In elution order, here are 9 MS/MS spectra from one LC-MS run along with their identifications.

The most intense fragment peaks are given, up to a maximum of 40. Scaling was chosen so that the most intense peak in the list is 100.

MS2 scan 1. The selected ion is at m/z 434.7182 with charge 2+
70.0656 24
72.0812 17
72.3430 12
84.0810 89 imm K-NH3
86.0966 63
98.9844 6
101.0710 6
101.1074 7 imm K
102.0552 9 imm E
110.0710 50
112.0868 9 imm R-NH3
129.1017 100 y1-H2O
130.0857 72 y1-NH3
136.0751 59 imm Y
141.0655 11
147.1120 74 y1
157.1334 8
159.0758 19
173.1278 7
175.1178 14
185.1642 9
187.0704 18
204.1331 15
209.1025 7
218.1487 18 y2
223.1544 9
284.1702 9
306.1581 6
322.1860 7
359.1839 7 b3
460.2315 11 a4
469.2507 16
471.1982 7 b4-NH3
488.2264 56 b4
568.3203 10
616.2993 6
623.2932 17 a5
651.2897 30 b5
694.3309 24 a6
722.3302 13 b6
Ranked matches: {"RAMEYAK": "99%"}
Monoisotopic mass: 867.4273 Da
Cleavages seen: 4 of 6
Protein: Dihydroorotase (pyrC, A0A0K2GFT9)
Residues: 164-170
Residues the ladder does not order: R1-M3

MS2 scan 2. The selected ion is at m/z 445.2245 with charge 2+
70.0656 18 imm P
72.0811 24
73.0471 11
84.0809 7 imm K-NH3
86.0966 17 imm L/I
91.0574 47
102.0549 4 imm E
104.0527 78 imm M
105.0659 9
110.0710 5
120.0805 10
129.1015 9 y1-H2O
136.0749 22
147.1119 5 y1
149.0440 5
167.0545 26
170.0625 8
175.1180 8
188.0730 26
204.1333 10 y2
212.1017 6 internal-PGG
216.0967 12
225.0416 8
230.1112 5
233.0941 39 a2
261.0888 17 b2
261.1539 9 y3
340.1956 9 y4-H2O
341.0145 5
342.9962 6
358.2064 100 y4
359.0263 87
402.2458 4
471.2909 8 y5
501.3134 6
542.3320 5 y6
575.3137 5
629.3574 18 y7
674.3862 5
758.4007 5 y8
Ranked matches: {"MESALPGGK": "99%"}
Monoisotopic mass: 888.4375 Da
Cleavages seen: 8 of 8
Protein: EfeO-type cupredoxin-like domain-containing protein (NITMOv2_3898, A0A0K2GH47)
Residues: 121-129
Residues the ladder does not order: none

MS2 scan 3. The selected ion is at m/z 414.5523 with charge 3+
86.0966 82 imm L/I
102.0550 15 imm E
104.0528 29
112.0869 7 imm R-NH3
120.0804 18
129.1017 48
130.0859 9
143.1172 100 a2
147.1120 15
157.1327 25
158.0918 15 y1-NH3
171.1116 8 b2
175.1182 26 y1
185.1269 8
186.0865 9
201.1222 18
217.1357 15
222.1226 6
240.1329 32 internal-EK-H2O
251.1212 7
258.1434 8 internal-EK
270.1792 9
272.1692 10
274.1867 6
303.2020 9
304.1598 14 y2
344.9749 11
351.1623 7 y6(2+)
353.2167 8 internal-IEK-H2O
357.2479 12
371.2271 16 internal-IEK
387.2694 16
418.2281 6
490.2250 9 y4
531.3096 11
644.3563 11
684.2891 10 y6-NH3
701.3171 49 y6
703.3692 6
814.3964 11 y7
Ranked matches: {"GIEKLPNGEER": "99%"}
Monoisotopic mass: 1240.6412 Da
Cleavages seen: 6 of 10
Protein: 3-isopropylmalate dehydrogenase (leuB, A0A0K2G8M7)
Residues: 147-157
Residues the ladder does not order: G1-I2, E3-K4, P6-N7, G8-E9

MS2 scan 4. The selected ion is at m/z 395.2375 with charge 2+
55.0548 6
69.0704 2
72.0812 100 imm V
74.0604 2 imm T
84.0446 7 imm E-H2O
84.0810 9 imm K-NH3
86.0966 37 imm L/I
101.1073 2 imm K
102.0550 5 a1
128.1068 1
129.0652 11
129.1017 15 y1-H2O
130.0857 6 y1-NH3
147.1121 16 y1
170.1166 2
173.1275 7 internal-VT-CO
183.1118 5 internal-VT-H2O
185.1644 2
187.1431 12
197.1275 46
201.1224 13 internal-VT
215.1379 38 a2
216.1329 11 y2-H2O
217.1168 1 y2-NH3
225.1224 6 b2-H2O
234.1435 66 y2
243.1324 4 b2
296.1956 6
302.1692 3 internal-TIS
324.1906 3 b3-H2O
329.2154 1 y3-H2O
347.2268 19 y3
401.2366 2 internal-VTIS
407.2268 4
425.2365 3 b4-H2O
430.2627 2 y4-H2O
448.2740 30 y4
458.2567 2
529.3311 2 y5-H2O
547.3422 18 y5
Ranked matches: {"EIVTISK": "99%"}
Monoisotopic mass: 788.4644 Da
Cleavages seen: 5 of 6
Protein: ATP synthase subunit alpha (atpA, A0A0K2G725)
Residues: 474-480
Residues the ladder does not order: E1-I2

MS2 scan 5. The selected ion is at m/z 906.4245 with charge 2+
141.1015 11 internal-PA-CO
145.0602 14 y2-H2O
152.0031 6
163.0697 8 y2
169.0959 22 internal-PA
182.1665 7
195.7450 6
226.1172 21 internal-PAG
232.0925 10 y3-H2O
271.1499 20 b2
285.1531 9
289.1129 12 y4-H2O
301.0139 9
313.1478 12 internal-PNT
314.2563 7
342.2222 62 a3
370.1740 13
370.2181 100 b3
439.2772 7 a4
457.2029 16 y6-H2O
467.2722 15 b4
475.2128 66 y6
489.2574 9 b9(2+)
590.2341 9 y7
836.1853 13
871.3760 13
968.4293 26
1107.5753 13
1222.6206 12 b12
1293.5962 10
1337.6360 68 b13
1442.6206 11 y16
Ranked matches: {"RNVPPPNTTSASDPAGSGS": "90%"}
Monoisotopic mass: 1810.8446 Da
Cleavages seen: 7 of 18
Protein: Putative regulatory protein FmdB zinc ribbon domain-containing protein (NITMOv2_1099, A0A0K2G9B5)
Residues: 83-101
Residues the ladder does not order: R1-N2, P5-T9, S10-S12, P14-S17, G18-S19

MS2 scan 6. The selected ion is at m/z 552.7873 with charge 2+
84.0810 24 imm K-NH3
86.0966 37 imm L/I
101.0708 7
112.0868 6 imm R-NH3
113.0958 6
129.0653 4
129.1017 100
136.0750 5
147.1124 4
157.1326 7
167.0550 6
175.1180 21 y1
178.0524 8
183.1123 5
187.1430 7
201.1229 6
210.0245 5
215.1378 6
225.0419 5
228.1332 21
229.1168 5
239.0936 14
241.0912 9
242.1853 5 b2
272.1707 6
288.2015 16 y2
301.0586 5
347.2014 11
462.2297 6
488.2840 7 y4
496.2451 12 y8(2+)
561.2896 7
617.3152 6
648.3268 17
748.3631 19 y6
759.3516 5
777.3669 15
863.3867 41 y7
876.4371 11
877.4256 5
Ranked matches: {"IKDMEAELR": "99%"}
Monoisotopic mass: 1103.5645 Da
Cleavages seen: 6 of 8
Protein: Serine--tRNA ligase (serS, A0A0K2GAW0)
Residues: 82-90
Residues the ladder does not order: M4-E5, A6-E7

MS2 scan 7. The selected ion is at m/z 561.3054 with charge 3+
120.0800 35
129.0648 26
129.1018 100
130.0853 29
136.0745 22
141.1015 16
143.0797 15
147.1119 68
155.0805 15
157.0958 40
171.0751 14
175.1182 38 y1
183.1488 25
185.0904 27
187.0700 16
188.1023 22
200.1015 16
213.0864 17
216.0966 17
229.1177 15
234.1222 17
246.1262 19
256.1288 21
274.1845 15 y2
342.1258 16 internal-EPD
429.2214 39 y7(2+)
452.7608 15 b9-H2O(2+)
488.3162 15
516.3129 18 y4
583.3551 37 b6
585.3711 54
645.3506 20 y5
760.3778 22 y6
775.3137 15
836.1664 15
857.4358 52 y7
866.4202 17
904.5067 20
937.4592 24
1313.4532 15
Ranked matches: {"KVVAQGLEPDEIEVR": "99%"}
Monoisotopic mass: 1680.9046 Da
Cleavages seen: 7 of 14
Protein: CBS domain-containing protein (NITMOv2_4286, A0A0K2GI67)
Residues: 70-84
Residues the ladder does not order: K1-G6, L7-E8, I12-E13

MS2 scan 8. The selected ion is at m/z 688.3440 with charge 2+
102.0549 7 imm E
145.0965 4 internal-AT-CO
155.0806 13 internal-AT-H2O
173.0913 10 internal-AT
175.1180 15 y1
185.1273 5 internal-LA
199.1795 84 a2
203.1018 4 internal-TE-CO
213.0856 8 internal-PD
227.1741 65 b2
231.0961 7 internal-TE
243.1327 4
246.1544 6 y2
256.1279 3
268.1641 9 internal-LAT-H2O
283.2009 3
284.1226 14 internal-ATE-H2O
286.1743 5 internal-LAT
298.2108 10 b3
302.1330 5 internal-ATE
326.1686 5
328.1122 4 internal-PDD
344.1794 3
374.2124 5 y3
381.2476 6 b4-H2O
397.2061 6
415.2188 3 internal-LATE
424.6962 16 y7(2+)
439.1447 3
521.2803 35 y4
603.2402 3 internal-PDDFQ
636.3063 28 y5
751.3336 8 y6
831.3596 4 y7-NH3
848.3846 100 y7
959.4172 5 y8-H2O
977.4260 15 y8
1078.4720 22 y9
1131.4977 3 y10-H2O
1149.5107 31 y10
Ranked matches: {"LLATEPDDFQAR": "99%"}
Monoisotopic mass: 1374.6779 Da
Cleavages seen: 10 of 11
Protein: Uncharacterized protein (NITMOv2_3620, A0A0K2GHC3)
Residues: 36-47
Residues the ladder does not order: none

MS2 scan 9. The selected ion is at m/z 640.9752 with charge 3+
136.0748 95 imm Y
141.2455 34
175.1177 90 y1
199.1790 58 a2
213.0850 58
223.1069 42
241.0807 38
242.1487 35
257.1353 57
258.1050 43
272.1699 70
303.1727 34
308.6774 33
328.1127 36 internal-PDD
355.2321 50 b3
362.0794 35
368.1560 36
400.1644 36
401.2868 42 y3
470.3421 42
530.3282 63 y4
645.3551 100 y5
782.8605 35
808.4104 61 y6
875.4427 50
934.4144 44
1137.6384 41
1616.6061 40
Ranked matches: {"ILQEQPDDSSYDEILR": "90%"}
Monoisotopic mass: 1919.9113 Da
Cleavages seen: 6 of 15
Protein: Uncharacterized protein (NITMOv2_1421, A0A0K2GA71)
Residues: 11-26
Residues the ladder does not order: I1-Q3, E4-S10

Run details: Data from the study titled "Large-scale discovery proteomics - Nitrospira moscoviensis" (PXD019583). The analysed material came from Nitrospira moscoviensis. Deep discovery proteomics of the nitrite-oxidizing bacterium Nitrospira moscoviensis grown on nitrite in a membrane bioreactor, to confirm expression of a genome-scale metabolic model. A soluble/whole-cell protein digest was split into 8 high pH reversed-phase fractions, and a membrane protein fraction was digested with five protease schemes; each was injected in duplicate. Sample conditions: run type: fraction series; strain: M-1; genome: NZ_CP011801.1; material: cells; medium: NOB mineral salts medium with nitrite; setting: membrane bioreactor, steady state; extract: soluble protein fraction, high pH reversed-phase fractionated; fraction: high pH fraction 2. Digest: trypsin. The peptides were measured on Q Exactive.